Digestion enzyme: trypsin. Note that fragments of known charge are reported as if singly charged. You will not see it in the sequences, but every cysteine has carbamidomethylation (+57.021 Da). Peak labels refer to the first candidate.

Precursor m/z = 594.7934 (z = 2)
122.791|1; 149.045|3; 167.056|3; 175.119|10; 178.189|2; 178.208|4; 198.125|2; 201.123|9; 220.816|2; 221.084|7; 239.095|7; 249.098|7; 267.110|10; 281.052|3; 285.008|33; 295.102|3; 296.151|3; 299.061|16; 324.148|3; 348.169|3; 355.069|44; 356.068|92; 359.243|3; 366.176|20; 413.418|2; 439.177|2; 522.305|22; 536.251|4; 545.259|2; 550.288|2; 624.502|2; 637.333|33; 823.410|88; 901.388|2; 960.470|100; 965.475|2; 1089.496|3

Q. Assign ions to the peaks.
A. y(1) +R 175.12; y(3) +AI 359.24; y(4) +Y 522.31; y(5) +D 637.33; y(6) +W 823.41; y(7) +H 960.47; y(8) +E 1089.50; y(8)++ 545.26; b(3) +VEH 366.18; b(7) 901.39; y(8)-H2O++ 536.25; b(3)-H2O 348.17; a(2) 201.12; EH-H2O internal 249.10; EH internal 267.11; HW-CO internal 296.15; HW internal 324.15

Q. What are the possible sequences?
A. VEHWDYAIR
Estimated confidence: confident

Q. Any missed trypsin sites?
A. Zero.

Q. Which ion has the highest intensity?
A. m/z 960.470 = y(7); the last 7 residues (HWDYAIR), charge 1+.